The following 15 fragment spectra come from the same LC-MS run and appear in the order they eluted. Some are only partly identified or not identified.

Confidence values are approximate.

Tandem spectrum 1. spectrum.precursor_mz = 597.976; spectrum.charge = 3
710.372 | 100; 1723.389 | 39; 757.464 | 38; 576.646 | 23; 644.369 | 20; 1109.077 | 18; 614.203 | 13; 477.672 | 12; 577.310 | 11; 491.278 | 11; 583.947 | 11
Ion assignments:
ion	m/z
y8^2	491.28
y5	644.37
y12^2	710.37
y6	757.46
Plausible peptides:
  M(+15.99)PKPPEDSHLEQIVR (90%)
Theoretical neutral mass: 1790.8985 Da

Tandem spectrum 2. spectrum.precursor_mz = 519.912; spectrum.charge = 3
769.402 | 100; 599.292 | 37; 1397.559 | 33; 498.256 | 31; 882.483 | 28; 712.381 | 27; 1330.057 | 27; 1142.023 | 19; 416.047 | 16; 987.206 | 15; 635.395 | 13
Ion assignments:
ion	m/z
y5	599.29
y6	712.38
y7	769.40
y8	882.48
Plausible peptides:
  SGEDADTLGLTGHER (90%)
Theoretical neutral mass: 1556.7067 Da

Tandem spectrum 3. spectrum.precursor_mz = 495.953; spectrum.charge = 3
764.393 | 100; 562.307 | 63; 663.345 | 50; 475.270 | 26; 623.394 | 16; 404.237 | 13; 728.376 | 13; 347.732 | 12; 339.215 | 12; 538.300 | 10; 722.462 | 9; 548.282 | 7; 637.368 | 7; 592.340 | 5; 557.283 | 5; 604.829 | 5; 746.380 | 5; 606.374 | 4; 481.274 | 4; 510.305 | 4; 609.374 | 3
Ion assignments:
ion	m/z
y4	475.27
y11-H2O^2	557.28
y5	562.31
b6-NH3	606.37
b6	623.39
y6	663.35
b7	722.46
y7-H2O	746.38
y7	764.39
Plausible peptides:
  LKLPNGVTTSAQTR (90%)
Theoretical neutral mass: 1484.8311 Da

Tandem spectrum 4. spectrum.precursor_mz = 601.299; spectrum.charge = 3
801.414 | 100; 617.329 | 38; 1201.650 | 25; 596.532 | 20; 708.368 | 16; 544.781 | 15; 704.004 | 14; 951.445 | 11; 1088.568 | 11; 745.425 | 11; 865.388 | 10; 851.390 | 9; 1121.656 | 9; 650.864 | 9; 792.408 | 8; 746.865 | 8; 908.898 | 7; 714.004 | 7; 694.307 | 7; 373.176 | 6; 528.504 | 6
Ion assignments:
ion	m/z
y10^2	544.78
y6	617.33
y12^2	650.86
y13^2	708.37
y7	745.43
y15-H2O^2	792.41
y15^2	801.41
y10	1088.57
y11	1201.65
Plausible peptides:
  AEGEDVIEDVKPTGQSK (90%)
Theoretical neutral mass: 1800.8741 Da
Taxon: Arabidopsis thaliana

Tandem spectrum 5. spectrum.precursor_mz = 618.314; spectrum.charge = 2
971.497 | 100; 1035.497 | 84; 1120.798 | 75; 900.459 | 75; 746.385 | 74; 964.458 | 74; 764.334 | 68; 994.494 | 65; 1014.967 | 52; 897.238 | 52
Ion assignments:
ion	m/z
y6	746.39
y8-CH4SO	900.46
b9	964.46
y9-CH4SO	971.50
y9	1035.50
Plausible peptides:
  TVAAM(+15.99)DM(+15.99)LVPR (90%)
Theoretical neutral mass: 1234.6050 Da

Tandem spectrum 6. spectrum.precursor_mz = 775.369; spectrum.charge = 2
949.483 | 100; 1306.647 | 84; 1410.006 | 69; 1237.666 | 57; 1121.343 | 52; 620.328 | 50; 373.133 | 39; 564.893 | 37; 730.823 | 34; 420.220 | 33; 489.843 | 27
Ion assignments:
ion	m/z
b3	373.13
y6	620.33
y9	949.48
y12	1306.65
Plausible peptides:
  NEEEVETVSIGSEK (90%)
Theoretical neutral mass: 1548.7155 Da

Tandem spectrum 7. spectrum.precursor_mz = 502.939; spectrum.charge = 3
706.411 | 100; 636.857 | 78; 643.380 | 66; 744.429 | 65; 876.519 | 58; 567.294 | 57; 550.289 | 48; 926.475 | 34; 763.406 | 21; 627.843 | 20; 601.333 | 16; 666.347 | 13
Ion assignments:
ion	m/z
y11^2	601.33
y12-H2O^2	627.84
y12^2	636.86
y6	706.41
y8	876.52
Plausible peptides:
  SFATSHGIPVYVTK (90%)
Theoretical neutral mass: 1505.7878 Da

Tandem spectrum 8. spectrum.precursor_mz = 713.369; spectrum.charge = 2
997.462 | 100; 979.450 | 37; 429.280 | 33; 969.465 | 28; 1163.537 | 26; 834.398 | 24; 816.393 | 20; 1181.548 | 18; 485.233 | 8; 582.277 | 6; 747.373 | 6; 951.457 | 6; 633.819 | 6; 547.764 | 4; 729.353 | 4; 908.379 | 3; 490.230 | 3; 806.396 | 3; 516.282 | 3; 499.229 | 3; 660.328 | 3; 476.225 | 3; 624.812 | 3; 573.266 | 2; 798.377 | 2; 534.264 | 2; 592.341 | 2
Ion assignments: none made
Plausible peptides: no reliable match

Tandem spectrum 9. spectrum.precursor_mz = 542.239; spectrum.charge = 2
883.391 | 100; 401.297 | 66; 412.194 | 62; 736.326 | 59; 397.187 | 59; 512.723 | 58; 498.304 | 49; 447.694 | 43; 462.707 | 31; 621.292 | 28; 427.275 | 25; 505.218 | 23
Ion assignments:
ion	m/z
y5	621.29
y6	736.33
y7	883.39
Plausible peptides:
  AEFDVEDMK (90%)
Theoretical neutral mass: 1082.4590 Da

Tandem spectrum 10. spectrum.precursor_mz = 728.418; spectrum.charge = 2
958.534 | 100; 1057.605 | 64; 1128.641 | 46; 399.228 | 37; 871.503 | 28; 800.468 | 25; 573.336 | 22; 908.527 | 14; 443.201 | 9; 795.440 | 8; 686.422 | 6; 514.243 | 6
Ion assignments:
ion	m/z
b4	399.23
y5	573.34
y6	686.42
y7	800.47
y8	871.50
y9	958.53
y10	1057.61
y11	1128.64
Plausible peptides:
  DVLAVSANLPTLSR (99%)
Theoretical neutral mass: 1454.8093 Da

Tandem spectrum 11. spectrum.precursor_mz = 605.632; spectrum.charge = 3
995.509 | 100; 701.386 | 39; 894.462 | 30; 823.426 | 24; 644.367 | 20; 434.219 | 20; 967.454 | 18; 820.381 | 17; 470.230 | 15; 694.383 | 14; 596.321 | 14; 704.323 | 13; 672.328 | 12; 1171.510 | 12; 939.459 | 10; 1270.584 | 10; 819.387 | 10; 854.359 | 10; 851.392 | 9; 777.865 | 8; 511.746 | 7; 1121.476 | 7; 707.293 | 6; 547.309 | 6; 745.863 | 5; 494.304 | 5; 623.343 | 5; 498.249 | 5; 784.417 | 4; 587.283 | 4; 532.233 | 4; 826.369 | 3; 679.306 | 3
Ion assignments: none made
Plausible peptides: unassigned

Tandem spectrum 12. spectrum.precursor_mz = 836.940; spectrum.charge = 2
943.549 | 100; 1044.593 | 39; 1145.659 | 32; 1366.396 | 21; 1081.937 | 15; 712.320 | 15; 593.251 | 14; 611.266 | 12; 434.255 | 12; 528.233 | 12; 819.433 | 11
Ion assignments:
ion	m/z
y4	434.26
b5	528.23
b6-H2O	611.27
b7-H2O	712.32
y9	943.55
y10	1044.59
y11	1145.66
Plausible peptides:
  (-17.03)-QSVETTTPVDVVSSLK (90%)
Theoretical neutral mass: 1671.8567 Da

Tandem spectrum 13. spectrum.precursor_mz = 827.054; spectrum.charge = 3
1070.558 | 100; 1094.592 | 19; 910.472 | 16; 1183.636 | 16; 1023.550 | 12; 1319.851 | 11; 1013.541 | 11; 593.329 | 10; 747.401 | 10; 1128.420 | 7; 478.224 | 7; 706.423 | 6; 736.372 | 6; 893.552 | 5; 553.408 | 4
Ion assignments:
ion	m/z
y5	593.33
y6	706.42
y9	1013.54
y10	1070.56
b11	1128.42
y11	1183.64
Plausible peptides:
  AFTADESSGM(+15.99)DPAIGGSYLGFIEK (90%)
Theoretical neutral mass: 2478.1261 Da
Probably mixed in: FGPEQALYATAESLR, 2+, precursor 826.92. Ions: y7 747.40, y8 910.47, y9 1023.55, y10 1094.59

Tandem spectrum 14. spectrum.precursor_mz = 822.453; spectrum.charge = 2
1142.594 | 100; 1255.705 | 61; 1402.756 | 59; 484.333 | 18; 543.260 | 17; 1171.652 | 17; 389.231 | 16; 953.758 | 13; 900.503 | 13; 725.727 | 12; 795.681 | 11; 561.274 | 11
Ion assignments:
ion	m/z
y4	484.33
y7	900.50
y10	1142.59
y12	1402.76
Plausible peptides:
  QLFIGGQWTEPVLR (90%)
Theoretical neutral mass: 1642.8831 Da
Taxon: Arabidopsis thaliana

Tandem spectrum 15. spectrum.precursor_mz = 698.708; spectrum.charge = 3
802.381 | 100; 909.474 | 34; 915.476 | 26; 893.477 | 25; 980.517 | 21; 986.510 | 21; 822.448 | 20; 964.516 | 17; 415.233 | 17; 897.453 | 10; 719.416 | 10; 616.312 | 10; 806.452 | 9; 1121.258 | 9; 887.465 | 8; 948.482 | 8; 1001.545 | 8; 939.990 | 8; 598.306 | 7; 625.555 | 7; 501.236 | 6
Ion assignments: none made
Plausible peptides: unidentified

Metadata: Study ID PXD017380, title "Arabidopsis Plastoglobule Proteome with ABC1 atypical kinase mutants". Taxon: Arabidopsis thaliana. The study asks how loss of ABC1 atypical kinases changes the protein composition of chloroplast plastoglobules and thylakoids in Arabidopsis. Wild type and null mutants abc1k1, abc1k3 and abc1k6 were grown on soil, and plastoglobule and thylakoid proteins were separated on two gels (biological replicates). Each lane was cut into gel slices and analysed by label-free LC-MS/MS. The sample: strain: Col-0; time: 2.5 weeks growth; medium: soil, 16 hour photoperiod. Enzymatic digestion was performed using trypsin. The instrument in this experiment was Q Exactive.